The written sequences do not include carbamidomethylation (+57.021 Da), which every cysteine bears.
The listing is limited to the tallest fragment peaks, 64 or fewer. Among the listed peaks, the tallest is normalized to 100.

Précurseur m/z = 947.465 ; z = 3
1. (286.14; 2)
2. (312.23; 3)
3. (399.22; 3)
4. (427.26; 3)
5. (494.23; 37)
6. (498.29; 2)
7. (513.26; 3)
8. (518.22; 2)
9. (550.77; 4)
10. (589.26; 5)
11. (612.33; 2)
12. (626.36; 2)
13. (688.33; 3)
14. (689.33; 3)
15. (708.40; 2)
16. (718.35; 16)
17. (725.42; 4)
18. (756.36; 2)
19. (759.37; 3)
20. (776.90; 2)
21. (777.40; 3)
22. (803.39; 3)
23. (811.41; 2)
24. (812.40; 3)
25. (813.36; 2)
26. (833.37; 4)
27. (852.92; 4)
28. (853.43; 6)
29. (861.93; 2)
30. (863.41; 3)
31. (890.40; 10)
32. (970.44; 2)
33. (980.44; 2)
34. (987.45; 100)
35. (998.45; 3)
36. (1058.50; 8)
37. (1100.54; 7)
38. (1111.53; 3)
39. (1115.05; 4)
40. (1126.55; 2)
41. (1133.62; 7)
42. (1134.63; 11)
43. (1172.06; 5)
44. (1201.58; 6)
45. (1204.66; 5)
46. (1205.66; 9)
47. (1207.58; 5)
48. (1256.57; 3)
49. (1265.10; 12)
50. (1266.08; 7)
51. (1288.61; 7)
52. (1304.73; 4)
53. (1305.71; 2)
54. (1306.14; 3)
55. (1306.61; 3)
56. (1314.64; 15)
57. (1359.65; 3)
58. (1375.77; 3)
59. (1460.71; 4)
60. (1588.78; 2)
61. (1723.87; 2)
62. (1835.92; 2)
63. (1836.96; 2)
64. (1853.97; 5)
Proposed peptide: VLVDANLGWFHQTASTLPGDGSNLGDR (90%)
Cleavages seen: 17 of 26; Measured neutral mass: 2839.373 Da
Fragment matches: y7 (718.35), y8 (833.37), y9 (890.40), y10 (987.45), y10++ (494.23), y11 (1100.54), y11++ (550.77), y12 (1201.58), y13 (1288.61), y14 (1359.65), y15 (1460.71), y16 (1588.78), y17++ (863.41), y20++ (1058.50), y21++ (1115.05), y22++ (1172.06), y23++ (1207.58), y24++ (1265.10), y25++ (1314.64), b3 (312.23), b4 (427.26), b5 (498.29), b6 (612.33), b7 (725.42), b14++ (776.90), b17 (1853.97), y10-NH3 (970.44), y24-NH3++ (1256.57), b7-NH3 (708.40), b15-H2O++ (811.41), b16-NH3 (1723.87), b16-H2O++ (861.93), b17-H2O (1835.92), internal VDA (286.14), internal LVDA (399.22), b14++ M+1 (777.40)

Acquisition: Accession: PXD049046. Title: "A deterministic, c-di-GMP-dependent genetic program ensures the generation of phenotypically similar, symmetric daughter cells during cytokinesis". This sample is of Myxococcus xanthus origin. Recorded for this sample: material: cells; treatment: biotin 100 µM and cephalexin 35 µg/ml; time: 4 h; medium: 1% CTT liquid medium; extract: streptavidin enrichment of biotinylated proteins, on-bead tryptic digest. Enzymatic digestion was performed using trypsin. Instrument: Orbitrap Exploris 480 (fragmentation by HCD).